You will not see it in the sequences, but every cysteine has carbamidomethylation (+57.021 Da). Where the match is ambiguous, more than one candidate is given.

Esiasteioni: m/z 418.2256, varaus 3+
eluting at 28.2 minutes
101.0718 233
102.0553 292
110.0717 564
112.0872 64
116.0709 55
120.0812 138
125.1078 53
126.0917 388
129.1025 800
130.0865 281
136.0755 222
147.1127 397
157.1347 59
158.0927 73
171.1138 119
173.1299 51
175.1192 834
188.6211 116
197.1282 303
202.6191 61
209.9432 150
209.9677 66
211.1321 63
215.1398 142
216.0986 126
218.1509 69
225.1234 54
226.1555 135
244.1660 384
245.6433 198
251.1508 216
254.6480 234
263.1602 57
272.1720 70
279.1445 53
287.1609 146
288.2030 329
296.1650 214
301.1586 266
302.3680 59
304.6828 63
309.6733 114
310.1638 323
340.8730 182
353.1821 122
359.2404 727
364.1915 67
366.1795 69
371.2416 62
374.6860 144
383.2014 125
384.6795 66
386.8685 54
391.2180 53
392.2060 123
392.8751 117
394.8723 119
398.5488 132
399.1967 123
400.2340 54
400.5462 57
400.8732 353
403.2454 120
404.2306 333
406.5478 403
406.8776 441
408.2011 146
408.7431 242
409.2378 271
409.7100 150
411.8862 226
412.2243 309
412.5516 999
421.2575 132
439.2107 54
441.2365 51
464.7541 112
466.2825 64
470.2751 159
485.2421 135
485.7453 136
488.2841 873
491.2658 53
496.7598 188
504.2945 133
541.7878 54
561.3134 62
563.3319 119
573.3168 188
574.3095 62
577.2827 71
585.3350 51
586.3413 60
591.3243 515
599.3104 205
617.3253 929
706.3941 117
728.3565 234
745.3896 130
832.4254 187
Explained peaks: 412.5516 [p-NH3+++]; 617.3253 [y5]; 488.2841 [y4]; 175.1192 [y1]; 359.2404 [y3]; 110.0717 [immonium H]; 404.2306 [b3-NH3]; 288.2030 [y2]; 310.1638 [b5-NH3++]; 412.2243 [p-H2O+++]; 102.0553 [immonium E]; 254.6480 [b4++]; 728.3565 [y6-NH3]; 101.0718 [immonium Q]; 251.1508 [internal IH]; 599.3104 [y5-H2O]; 245.6433 [b4-H2O++]; 832.4254 [y7]; 470.2751 [y4-H2O]; 408.2011 [y7-NH3++]; 374.6860 [b6-NH3++]; 485.7453 [y8++ 13C]; 485.2421 [y8++]; 421.2575 [b3]; 745.3896 [y6]; 216.0986 [internal SQ]; 383.2014 [b6++]; 403.2454 [b3-H2O]; 171.1138 [b1]; 309.6733 [b5-H2O++]; 158.0927 [y1-NH3]; 364.1915 [y6-H2O++]; 112.0872 [immonium R-NH3]; 211.1321 [b3++]; 202.6191 [b3-NH3++]; 439.2107 [b7-NH3++]; 541.7878 [y9++]; 491.2658 [b4-NH3]
Candidates, best first:
1. [+42.0106]-KIHSQEEALR - very strong, 99%
PTMs: acetylation on the N-terminus
Monoisotopic mass: 1251.6571 Da
Precursor mass error: -1.7 ppm
Matched intensity: 50%
Observed mass: 1251.655 Da
Order taken from the database: none

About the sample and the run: Sample: Homo sapiens. Sample conditions: material: cultured breast cancer cells. Enzymatic digestion was performed using trypsin. The experiment used HCD for fragmentation.